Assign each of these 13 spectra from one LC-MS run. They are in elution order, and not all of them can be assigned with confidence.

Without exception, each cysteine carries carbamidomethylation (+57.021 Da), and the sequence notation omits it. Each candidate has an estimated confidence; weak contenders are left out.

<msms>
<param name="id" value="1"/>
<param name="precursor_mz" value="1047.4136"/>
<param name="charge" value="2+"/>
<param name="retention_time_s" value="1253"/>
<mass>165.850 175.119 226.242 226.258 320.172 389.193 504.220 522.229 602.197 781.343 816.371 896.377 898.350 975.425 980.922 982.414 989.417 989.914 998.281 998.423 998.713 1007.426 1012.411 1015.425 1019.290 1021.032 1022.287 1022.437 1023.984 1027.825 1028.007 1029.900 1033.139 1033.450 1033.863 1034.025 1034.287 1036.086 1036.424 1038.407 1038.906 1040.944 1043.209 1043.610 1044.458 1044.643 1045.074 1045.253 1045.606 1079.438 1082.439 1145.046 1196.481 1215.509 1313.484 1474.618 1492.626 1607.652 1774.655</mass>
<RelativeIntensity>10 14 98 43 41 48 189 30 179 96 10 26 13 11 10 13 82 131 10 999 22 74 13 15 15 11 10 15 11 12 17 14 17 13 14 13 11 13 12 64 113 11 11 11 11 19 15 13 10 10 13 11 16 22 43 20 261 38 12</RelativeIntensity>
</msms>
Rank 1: RYS(ph)DPAQNGEDSSGSGGSSR
Probability: 90%
Alternatives: none
Explained peaks: 175.12 y(1); 320.17 b(2); 389.19 b(3)-H3PO4; 504.22 b(4)-H3PO4; 602.20 b(4); 781.34 y(9); 896.38 y(10); 898.35 b(7); 998.42 p-H3PO4++; 1038.41 p-H2O++; 1038.91 p-NH3++; 1082.44 y(12); 1196.48 y(13); 1215.51 b(11)-H3PO4; 1313.48 b(11); 1474.62 y(16)-H2O; 1492.63 y(16); 1607.65 y(17); 1774.66 y(18)

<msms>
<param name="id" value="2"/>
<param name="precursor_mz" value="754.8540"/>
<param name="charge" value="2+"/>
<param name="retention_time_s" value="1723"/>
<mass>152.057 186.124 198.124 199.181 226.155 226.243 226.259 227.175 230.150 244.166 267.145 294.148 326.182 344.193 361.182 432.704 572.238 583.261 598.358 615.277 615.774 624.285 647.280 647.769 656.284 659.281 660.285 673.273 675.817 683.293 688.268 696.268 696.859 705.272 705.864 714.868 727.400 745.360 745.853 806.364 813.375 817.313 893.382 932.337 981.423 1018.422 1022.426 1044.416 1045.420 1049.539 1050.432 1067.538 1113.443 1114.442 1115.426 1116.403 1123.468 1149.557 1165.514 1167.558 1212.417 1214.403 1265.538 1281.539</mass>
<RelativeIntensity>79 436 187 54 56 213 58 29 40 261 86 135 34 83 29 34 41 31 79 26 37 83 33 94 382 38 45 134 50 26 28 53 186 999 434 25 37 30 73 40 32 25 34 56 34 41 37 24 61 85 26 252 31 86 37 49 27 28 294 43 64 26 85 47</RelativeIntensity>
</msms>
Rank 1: SAGKPSSS(ph)EPSGLPK
Probability: 60%
Alternatives: SAGKPSS(ph)SEPSGLPK 25%; another sequence or form 15%
The fragments leave the site open.
Explained peaks, taking the likeliest candidate: 226.16 y(2)-H2O; 244.17 y(2); 326.18 b(4)-H2O; 344.19 b(4); 583.26 y(11)++; 598.36 y(6); 675.82 y(13)++; 705.86 p-H3PO4++; 727.40 y(7); 745.85 p-H2O++; 813.38 b(9)-H3PO4; 981.42 y(9); 1067.54 y(11)-H3PO4; 1165.51 y(11); 1167.56 b(13)-H3PO4; 1265.54 b(13)

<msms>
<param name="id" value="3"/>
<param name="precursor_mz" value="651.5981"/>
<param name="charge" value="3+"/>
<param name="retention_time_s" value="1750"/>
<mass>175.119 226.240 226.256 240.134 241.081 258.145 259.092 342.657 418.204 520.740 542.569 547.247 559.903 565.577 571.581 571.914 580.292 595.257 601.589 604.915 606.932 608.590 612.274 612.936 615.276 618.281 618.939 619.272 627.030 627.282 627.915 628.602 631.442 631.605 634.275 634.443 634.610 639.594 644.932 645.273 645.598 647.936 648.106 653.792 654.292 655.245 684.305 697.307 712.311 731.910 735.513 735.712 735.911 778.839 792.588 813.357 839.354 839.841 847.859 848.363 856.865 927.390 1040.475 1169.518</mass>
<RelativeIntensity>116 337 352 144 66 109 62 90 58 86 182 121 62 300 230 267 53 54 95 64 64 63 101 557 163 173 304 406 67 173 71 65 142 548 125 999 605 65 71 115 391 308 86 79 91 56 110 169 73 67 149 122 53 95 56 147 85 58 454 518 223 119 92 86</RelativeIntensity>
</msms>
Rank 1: AASS(ph)YSHEINEHENER
Probability: 55%
Alternatives: AAS(ph)SYSHEINEHENER 45%
The fragments leave the site open.
Explained peaks, taking the likeliest candidate: 175.12 y(1); 342.66 y(5)++; 418.20 y(3); 520.74 y(8)++; 547.25 y(4); 618.94 p-H3PO4+++; 619.27 p-H3PO4+++ isotope; 627.92 y(15)+++; 645.27 y(10)-NH3++; 645.60 p-H2O+++; 653.79 y(10)++; 654.29 y(10)++ isotope; 684.31 y(5); 697.31 y(11)++; 778.84 y(12)++; 856.87 y(14)-H3PO4++; 927.39 y(7); 1040.48 y(8); 1169.52 y(9)

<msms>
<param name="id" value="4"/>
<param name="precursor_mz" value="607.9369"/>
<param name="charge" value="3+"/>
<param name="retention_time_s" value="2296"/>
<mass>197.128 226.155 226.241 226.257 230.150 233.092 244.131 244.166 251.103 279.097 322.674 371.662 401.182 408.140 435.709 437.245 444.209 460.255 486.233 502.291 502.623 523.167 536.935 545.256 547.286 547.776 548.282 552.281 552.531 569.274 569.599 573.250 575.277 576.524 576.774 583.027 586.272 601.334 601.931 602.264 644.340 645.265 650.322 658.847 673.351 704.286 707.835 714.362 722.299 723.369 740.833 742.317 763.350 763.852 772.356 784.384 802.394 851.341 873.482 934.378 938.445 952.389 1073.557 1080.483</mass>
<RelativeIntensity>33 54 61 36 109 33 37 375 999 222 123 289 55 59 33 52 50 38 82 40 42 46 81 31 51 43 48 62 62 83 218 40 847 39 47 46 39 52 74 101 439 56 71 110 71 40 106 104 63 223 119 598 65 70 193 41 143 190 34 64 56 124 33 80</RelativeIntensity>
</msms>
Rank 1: DYEDKAETKPSFS(ph)PK
Probability: 95%
Alternatives: none
Explained peaks: 226.16 y(2)-H2O; 230.15 internal TK; 244.13 internal DK; 244.17 y(2); 251.10 a(2); 279.10 b(2); 322.67 y(6)-H3PO4++; 371.66 y(6)++; 408.14 b(3); 435.71 y(7)++; 437.25 y(8)-H3PO4++; 444.21 internal EDKA; 460.26 y(4)-H3PO4; 486.23 y(8)++; 523.17 b(4); 547.29 y(5)-H3PO4; 575.28 p-H3PO4+++; 586.27 y(10)++; 601.33 y(11)-H3PO4++; 601.93 p-H2O+++; 602.26 p-NH3+++; 644.34 y(6)-H3PO4; 645.27 y(5); 650.32 y(11)++; 658.85 y(12)-H3PO4++; 704.29 b(6)-H2O; 707.84 y(12)++; 722.30 b(6); 723.37 y(13)-H3PO4++; 740.83 b(13)-H3PO4++; 742.32 y(6); 763.35 y(13)-H2O++; 763.85 y(13)-H2O++ isotope; 772.36 y(13)++; 851.34 b(7); 873.48 y(8)-H3PO4; 934.38 b(8)-H2O; 952.39 b(8); 1073.56 y(10)-H3PO4; 1080.48 b(9)

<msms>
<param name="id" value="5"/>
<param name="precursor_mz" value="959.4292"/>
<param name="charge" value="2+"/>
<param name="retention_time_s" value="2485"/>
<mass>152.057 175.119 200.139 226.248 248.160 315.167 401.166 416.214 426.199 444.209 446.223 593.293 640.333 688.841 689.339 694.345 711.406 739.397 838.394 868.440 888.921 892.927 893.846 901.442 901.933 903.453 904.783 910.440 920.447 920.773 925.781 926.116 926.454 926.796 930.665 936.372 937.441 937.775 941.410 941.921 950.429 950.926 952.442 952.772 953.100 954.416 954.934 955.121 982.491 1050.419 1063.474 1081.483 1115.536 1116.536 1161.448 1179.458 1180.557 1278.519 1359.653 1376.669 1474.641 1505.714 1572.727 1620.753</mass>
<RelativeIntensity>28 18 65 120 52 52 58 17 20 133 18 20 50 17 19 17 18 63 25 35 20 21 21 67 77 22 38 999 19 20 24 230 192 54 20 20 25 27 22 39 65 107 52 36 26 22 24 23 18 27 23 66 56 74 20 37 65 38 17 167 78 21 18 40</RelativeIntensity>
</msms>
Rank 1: AKDEPVVENGSTFS(ph)ETK
Probability: 90%
Alternatives: none
Explained peaks: 200.14 b(2); 248.16 y(2); 315.17 b(3); 416.21 a(4); 426.20 b(4)-H2O; 444.21 b(4); 446.22 y(4)-H3PO4; 593.29 y(5)-H3PO4; 640.33 b(6); 688.84 y(13)-H3PO4++; 689.34 y(13)-H3PO4++ isotope; 694.35 y(6)-H3PO4; 711.41 a(7); 739.40 b(7); 838.39 y(8)-H3PO4; 868.44 b(8); 910.44 p-H3PO4++; 936.37 y(8); 950.43 p-H2O++; 950.93 p-H2O++ isotope; 952.44 y(9)-H3PO4; 982.49 b(9); 1050.42 y(9); 1081.48 y(10)-H3PO4; 1161.45 y(10)-H2O; 1179.46 y(10); 1180.56 y(11)-H3PO4; 1278.52 y(11); 1376.67 y(13)-H3PO4; 1474.64 y(13); 1505.71 y(14)-H3PO4; 1572.73 b(15)-H3PO4; 1620.75 y(15)-H3PO4

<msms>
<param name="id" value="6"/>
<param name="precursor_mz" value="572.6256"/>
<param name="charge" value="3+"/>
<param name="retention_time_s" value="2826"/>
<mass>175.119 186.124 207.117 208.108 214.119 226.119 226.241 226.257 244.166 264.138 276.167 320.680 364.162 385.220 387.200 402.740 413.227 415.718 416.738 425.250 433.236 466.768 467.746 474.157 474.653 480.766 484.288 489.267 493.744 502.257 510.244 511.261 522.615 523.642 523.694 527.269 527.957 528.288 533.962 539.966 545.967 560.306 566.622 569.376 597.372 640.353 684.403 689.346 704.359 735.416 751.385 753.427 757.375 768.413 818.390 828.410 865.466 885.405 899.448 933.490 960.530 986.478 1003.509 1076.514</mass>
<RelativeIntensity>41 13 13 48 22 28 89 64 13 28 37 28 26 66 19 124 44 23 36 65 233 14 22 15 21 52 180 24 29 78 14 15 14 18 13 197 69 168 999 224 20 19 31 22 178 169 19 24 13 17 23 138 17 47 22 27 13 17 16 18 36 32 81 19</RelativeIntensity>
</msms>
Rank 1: RIDVISS(ph)PQINHTR
Probability: 99%
Alternatives: none
Explained peaks: 175.12 y(1); 207.12 y(3)++; 226.12 internal PQ; 264.14 y(4)++; 276.17 y(2); 320.68 y(5)++; 385.22 b(3); 413.23 y(3); 433.24 y(7)++; 467.75 y(8)-H3PO4++; 484.29 b(4); 510.24 y(4)-NH3; 511.26 y(9)-H3PO4++; 527.27 y(4); 539.97 p-H3PO4+++; 566.62 p-H2O+++; 569.38 a(5); 597.37 b(5); 640.35 y(5); 684.40 b(6); 751.39 y(6)-NH3; 753.43 b(7)-H3PO4; 768.41 y(6); 865.47 y(7); 1076.51 b(9)

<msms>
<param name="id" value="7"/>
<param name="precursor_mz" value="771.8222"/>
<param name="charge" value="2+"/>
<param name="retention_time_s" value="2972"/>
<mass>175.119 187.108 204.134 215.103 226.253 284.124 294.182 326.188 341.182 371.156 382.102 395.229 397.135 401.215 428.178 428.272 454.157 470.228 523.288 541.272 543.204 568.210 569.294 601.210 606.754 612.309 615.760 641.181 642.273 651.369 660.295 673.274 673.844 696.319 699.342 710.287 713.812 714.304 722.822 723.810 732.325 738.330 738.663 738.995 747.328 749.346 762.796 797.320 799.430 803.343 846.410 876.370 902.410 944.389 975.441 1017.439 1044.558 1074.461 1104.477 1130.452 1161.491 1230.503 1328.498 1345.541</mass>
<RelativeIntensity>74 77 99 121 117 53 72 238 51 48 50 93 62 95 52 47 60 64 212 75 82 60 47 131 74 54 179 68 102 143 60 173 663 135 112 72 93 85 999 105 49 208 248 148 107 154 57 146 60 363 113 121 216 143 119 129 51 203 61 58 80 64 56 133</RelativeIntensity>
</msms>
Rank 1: S(ph)LSAEVESPEDGSR
Probability: 75%
Alternatives: SLS(ph)AEVESPEDGSR 15%
The fragments leave the site open.
Explained peaks, taking the likeliest candidate: 175.12 y(1); 341.18 b(4)-H3PO4; 470.23 b(5)-H3PO4; 569.29 b(6)-H3PO4; 660.30 y(6); 747.33 y(7); 876.37 y(8); 975.44 y(9); 1104.48 y(10)

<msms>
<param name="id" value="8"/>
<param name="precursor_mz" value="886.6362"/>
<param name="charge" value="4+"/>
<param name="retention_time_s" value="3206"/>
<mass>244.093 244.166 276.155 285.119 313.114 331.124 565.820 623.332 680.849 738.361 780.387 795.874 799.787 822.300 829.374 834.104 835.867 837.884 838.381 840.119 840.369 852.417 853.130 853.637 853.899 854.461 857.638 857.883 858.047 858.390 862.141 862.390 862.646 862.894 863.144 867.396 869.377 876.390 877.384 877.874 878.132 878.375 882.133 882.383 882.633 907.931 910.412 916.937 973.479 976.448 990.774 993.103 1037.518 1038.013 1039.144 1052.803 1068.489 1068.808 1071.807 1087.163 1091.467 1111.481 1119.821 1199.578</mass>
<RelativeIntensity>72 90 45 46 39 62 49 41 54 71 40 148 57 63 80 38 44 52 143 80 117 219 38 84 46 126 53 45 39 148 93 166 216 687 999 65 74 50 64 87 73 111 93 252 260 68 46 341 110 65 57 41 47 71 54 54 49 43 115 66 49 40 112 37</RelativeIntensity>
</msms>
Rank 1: ADGSGGENQERS(ph)SDQIELDDDDFQETRPKPK
Probability: 45%
Alternatives: ADGSGGENQERSS(ph)DQIELDDDDFQETRPKPK 40%; ADGS(ph)GGENQERSSDQIELDDDDFQETRPKPK 15%
The fragments leave the site open.
Explained peaks, taking the likeliest candidate: 244.09 b(3); 244.17 y(2); 313.11 b(4)-H2O; 331.12 b(4); 565.82 y(9)++; 623.33 y(10)++; 680.85 y(11)++; 738.36 y(12)++; 795.87 y(13)++; 799.79 b(15)++; 840.12 y(29)++++; 840.37 y(29)++++ isotope; 852.42 y(14)++; 862.14 p-H3PO4++++; 862.39 p-H3PO4++++ isotope; 862.65 p-H3PO4++++ 2nd isotope; 862.89 p-H3PO4++++ 3rd isotope; 882.13 p-H2O++++; 882.38 p-NH3++++; 882.63 p-NH3++++ isotope; 907.93 y(15)-H2O++; 916.94 y(15)++; 973.48 y(16)++; 990.77 y(24)+++; 1037.52 y(17)++; 1038.01 y(17)++ isotope; 1052.80 y(26)+++; 1071.81 y(27)+++; 1119.82 y(29)+++

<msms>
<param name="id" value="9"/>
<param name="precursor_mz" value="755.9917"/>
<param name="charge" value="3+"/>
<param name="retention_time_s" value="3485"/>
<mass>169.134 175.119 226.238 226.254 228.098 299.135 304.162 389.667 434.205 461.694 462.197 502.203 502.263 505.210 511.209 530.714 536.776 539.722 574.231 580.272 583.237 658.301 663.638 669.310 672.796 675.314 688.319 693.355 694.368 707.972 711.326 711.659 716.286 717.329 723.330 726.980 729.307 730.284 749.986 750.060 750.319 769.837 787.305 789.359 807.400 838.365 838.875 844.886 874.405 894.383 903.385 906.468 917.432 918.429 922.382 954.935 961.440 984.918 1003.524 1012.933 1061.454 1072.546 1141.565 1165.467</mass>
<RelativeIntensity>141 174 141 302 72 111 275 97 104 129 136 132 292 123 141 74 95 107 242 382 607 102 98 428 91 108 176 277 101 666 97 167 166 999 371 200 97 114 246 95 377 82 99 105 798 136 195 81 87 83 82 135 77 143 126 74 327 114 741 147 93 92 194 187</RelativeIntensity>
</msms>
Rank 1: SGPGYEHGHSSS(ph)PVNLFEER
Probability: 80%
Alternatives: SGPGYEHGHSS(ph)SPVNLFEER 15%
The fragments leave the site open.
Explained peaks, taking the likeliest candidate: 175.12 y(1); 299.14 b(4); 304.16 y(2); 434.21 a(5); 461.69 b(9)++; 462.20 b(5); 502.26 y(8)++; 505.21 b(10)++; 536.78 y(9)-H3PO4++; 539.72 b(11)-H2O++; 580.27 y(4); 583.24 b(12)-H3PO4++; 672.80 y(11)++; 693.36 y(5); 707.97 y(18)+++; 723.33 p-H3PO4+++; 726.98 y(19)+++; 730.28 b(14)++; 749.99 p-H2O+++; 750.32 p-NH3+++; 769.84 y(13)++; 787.31 b(15)++; 807.40 y(6); 838.37 y(14)++; 838.88 y(14)++ isotope; 894.38 a(9); 906.47 y(7); 922.38 b(9); 1003.52 y(8); 1012.93 y(17)++; 1061.45 y(18)++; 1072.55 y(9)-H3PO4; 1165.47 b(12)-H3PO4

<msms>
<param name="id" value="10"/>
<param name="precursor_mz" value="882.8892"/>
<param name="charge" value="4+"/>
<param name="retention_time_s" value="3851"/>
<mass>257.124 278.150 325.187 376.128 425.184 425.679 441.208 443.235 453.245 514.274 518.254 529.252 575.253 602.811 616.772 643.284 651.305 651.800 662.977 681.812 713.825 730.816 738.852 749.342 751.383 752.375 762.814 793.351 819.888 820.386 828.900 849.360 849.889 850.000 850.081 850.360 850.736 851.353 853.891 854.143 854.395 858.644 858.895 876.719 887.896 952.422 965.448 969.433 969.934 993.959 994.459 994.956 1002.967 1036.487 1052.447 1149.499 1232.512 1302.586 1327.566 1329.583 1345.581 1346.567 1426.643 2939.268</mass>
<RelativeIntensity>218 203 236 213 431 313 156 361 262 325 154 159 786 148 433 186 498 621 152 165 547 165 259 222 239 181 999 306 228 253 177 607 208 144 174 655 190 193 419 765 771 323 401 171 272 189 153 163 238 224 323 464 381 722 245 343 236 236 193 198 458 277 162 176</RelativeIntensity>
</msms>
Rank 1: QPPSHPPPGSAPSQQYYNAPPT(ph)PPSM(ox)YDGPGGR
Probability: 90%
Alternatives: none
Explained peaks: 257.12 internal QQ; 376.13 internal PPT(ph); 425.68 y(8)-H2O++; 441.21 internal PSQQ; 443.24 y(5); 518.25 b(11)-H2O++; 529.25 b(5)-H2O; 575.25 y(11)++; 616.77 y(12)-H3PO4++; 713.83 y(14)-H3PO4++; 730.82 y(14)-CH4SO++; 738.85 b(15)-NH3++; 749.34 y(15)-H3PO4++; 762.81 y(14)++; 819.89 b(16)-H2O++; 820.39 b(16)-NH3++; 828.90 b(16)++; 887.90 y(17)-H3PO4++; 965.45 b(10)-NH3; 969.43 y(18)-H3PO4++; 969.93 y(18)-H3PO4++ isotope; 993.96 b(19)-H2O++; 994.46 b(19)-NH3++; 994.96 b(19)-NH3++ isotope; 1002.97 b(19)++; 1036.49 b(11)-NH3; 1052.45 y(10); 1149.50 y(11); 1329.58 y(13)-H3PO4; 1426.64 y(14)-H3PO4

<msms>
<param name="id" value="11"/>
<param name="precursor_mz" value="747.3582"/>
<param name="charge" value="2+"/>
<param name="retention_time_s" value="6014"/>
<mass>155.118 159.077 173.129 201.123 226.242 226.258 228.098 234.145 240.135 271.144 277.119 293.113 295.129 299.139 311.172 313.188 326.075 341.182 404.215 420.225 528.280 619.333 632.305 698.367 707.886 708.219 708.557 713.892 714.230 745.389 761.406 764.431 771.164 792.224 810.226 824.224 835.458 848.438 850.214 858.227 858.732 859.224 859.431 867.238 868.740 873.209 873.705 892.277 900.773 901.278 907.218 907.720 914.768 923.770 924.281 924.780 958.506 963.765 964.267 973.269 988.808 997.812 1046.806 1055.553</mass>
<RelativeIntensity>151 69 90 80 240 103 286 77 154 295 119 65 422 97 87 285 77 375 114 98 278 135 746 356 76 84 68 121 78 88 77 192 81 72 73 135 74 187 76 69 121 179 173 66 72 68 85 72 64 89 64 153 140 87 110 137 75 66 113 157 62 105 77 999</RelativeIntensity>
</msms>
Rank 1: TGS(ph)LPVNIPDWSK
Probability: 98%
Alternatives: none
Explained peaks: 159.08 b(2); 228.10 b(3)-H3PO4; 234.15 y(2); 311.17 internal PVN; 326.08 b(3); 341.18 b(4)-H3PO4; 420.23 y(3); 528.28 y(9)++; 619.33 y(11)-H3PO4++; 632.31 y(5); 698.37 p-H3PO4++; 745.39 y(6); 764.43 b(8)-H3PO4; 859.43 y(7); 958.51 y(8); 1055.55 y(9)

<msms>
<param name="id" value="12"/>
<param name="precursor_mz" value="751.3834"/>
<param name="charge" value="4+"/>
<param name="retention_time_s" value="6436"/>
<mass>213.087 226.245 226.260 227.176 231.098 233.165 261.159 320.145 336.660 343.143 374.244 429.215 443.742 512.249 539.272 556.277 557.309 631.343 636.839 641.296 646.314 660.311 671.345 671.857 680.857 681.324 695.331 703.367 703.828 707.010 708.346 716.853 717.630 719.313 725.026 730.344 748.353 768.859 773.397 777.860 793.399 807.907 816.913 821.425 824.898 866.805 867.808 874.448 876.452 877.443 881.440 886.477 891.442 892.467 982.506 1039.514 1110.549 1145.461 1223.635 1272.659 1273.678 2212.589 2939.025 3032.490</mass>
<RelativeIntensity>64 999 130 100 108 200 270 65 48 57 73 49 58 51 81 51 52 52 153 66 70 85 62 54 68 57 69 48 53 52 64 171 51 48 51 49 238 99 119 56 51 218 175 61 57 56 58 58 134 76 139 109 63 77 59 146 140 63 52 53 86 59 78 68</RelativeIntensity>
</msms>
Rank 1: IIGFDNTRQVQCISFIAYKPPSFTEA
Probability: 90%
Alternatives: none
Explained peaks: 227.18 b(2); 320.15 y(3); 429.22 internal PPSF; 636.84 b(11)++; 708.35 b(12)-NH3++; 716.85 b(12)++; 730.34 y(7)-H2O; 748.35 y(7); 773.40 b(13)++; 807.91 b(14)-H2O++; 816.91 b(14)++; 876.45 y(8); 881.44 b(15)-H2O++; 982.51 b(17)++; 1039.51 y(9); 1110.55 y(10); 1223.64 y(11); 1272.66 b(11)

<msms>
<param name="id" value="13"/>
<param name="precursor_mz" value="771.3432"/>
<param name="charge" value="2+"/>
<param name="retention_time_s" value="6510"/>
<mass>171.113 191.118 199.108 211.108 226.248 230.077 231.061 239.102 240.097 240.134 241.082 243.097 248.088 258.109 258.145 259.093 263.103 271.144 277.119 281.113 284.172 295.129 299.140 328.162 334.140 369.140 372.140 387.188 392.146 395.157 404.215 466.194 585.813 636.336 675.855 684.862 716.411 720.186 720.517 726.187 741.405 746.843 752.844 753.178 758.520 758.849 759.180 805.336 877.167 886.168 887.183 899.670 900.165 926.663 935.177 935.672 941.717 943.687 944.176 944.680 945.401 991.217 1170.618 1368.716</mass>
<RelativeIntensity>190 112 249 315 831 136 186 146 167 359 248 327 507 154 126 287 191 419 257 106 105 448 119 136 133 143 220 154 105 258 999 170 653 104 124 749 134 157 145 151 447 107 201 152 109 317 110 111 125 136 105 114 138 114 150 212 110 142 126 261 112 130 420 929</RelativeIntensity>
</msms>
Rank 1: EDFLDNAASLAFDN
Probability: 90%
Alternatives: none
Explained peaks: 230.08 y(2)-H2O; 231.06 y(2)-NH3; 248.09 y(2); 392.15 b(3); 395.16 y(3); 466.19 y(4); 805.34 b(7); 945.40 b(9)-H2O

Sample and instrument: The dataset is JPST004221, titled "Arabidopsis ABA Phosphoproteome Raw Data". organism=Arabidopsis thaliana. Sample details: strain: Col-0; genotype: wild type; material: shoot; treatment: abscisic acid (ABA); dose: 50 µM; time: 90 min; extract: phosphopeptide enrichment (HAMMOC). Proteins were cut into peptides with trypsin. Instrument used: Q Exactive. Fragmentation used: HCD.